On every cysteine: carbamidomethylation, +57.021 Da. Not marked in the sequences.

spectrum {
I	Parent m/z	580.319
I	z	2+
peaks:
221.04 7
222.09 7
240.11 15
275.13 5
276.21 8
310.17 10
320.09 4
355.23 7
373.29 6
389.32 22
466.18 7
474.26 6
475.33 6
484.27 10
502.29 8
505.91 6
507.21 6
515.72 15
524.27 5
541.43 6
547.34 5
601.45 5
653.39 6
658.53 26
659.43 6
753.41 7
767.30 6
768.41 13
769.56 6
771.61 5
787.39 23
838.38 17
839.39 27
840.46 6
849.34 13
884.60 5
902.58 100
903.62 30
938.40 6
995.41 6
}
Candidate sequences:
* [Acetyl]-SKDEVGILTR 90%
Modifications: acetylation on the N-terminus | Chemical formula: C49H86N14O18 | Theoretical neutral mass: 1158.6245 Da | Share of listed intensity explained: 62% | Cleavages seen: 7 of 9 | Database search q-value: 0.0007 | Source protein: Methyl-accepting chemotaxis protein McpC (mcpC, P54576) | Taxon: Bacillus subtilis | Residues whose order the peaks leave open: G6-I7, T9-R10
Assigned peaks: 240.11 (b2-H2O); 276.21 (y2); 355.23 (b3-H2O); 373.29 (b3); 389.32 (y3); 474.26 (a4); 484.27 (b4-H2O); 502.29 (b4); 515.72 (y9 2+); 541.43 (y5-H2O); 601.45 (b5); 658.53 (y6); 659.43 (y6 13C); 753.41 (b7-H2O); 787.39 (y7); 902.58 (y8); 903.62 (y8 13C)

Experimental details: The sample is from Bacillus subtilis subsp. subtilis str. 168. Sample details: strain: 168; material: cells; medium: LB; extract: anti-FLAG affinity pull-down, in-gel tryptic digest. enzyme=trypsin. Run on Q Exactive Plus. Expect fragment mass errors of up to 0.5 m/z.